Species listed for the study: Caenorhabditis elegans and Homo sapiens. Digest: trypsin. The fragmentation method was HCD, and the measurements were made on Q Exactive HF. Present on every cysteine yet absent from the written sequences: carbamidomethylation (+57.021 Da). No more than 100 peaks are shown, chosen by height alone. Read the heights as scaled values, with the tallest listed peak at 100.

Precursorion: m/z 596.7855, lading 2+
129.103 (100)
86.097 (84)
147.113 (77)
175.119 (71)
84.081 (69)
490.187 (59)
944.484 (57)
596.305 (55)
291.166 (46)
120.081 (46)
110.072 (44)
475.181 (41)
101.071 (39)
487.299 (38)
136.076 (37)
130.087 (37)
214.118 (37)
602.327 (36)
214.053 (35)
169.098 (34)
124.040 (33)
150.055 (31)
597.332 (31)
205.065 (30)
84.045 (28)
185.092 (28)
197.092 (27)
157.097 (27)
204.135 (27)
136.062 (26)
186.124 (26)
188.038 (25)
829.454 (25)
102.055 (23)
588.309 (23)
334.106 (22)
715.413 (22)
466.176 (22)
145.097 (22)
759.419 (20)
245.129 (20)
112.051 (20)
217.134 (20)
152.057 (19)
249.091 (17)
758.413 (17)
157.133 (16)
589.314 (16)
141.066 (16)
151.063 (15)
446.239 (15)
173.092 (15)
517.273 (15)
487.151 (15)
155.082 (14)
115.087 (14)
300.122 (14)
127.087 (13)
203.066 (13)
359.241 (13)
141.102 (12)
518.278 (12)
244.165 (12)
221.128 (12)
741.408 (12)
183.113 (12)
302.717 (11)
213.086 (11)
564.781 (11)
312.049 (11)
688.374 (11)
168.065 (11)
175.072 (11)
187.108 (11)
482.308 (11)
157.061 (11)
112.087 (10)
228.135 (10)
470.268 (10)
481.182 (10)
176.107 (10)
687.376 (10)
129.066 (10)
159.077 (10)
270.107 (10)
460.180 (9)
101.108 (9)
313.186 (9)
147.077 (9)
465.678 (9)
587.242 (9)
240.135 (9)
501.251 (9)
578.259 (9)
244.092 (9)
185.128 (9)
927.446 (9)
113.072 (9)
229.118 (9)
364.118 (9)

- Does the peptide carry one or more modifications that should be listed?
  Yes. On the peptide: oxidation on M2.

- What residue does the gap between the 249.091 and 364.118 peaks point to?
  Gap 115.027: aspartate (D), residue mass 115.027.

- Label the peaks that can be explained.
  84.045 (Q-NH3 immonium), 86.097 (L/I immonium), 101.071 (Q immonium), 112.087 (R-NH3 immonium), 175.119 (y(1)), 185.092 (b(2)-CH4SO), 249.091 (b(2)), 300.122 (b(3)-CH4SO), 359.241 (y(3)), 364.118 (b(3)), 487.299 (y(4)), 602.327 (y(5)), 715.413 (y(6)), 829.454 (y(7)), 944.484 (y(8))

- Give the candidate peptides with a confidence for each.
  TM(+15.99)DNLDQAIR (99%)

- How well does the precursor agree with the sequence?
  The expected m/z is 596.7850, making the error +0.9 ppm.

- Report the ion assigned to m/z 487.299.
  The peak at m/z 487.299 is y(4): the last 4 residues (QAIR), charge 1+.

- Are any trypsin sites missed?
  No site was missed.